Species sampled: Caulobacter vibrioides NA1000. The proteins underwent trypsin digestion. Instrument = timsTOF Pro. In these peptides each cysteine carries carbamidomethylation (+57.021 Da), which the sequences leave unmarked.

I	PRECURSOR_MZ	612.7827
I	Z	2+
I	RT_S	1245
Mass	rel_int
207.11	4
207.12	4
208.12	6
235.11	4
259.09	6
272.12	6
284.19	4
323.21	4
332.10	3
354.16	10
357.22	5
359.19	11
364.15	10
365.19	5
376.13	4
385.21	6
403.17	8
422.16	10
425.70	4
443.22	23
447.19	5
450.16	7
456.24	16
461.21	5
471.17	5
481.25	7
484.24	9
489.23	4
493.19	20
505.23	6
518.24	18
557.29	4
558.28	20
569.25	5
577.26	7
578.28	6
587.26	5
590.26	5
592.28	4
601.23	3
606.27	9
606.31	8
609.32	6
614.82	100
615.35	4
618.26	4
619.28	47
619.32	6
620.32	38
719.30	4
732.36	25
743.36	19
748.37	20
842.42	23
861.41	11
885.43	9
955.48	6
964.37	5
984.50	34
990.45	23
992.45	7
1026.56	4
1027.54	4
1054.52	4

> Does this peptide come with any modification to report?
Negative.

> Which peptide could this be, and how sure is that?
AYEEITNCKP 99%

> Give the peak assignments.
207.11 (a2); 235.11 (b2); 364.15 (b3); 403.17 (NCK internal); 493.19 (b4); 518.24 (y4); 577.26 (y9(2+)); 578.28 (a5); 606.27 (b5); 619.28 (y5); 732.36 (y6); 861.41 (y7); 964.37 (b8-17); 990.45 (y8)